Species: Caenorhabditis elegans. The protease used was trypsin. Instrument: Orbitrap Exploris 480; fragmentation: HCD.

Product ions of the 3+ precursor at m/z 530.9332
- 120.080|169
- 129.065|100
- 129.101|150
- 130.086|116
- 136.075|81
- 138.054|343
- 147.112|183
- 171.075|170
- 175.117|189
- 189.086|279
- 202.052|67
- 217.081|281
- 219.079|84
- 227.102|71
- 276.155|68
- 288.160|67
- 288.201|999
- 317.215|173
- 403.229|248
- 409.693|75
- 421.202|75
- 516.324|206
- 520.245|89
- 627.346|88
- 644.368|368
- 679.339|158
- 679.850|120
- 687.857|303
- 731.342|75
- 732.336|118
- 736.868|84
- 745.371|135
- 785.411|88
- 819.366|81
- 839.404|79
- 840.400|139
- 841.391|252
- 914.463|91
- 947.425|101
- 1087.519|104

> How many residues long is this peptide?
Number of residues: 13.

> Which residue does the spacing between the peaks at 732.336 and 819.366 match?
Taking the difference yields 87.030, in agreement with serine (S), residue mass 87.032.

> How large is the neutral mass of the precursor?
1589.778 Da, calculated as (m/z − 1.00728) × 3.

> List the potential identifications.
TDFRPDSQQIDIR
Certainty: 99%
Not ruled out: none

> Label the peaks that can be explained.
175.117 is y1, 288.201 is y2, 403.229 is y3, 516.324 is y4, 644.368 is y5, 687.857 is y11 2+, 745.371 is y12 2+, 217.081 is b2, 520.245 is b4, 732.336 is b6, 819.366 is b7, 947.425 is b8, 627.346 is y5-NH3, 679.339 is y11-NH3 2+, 736.868 is y12-NH3 2+, 189.086 is a2, 120.080 is immonium F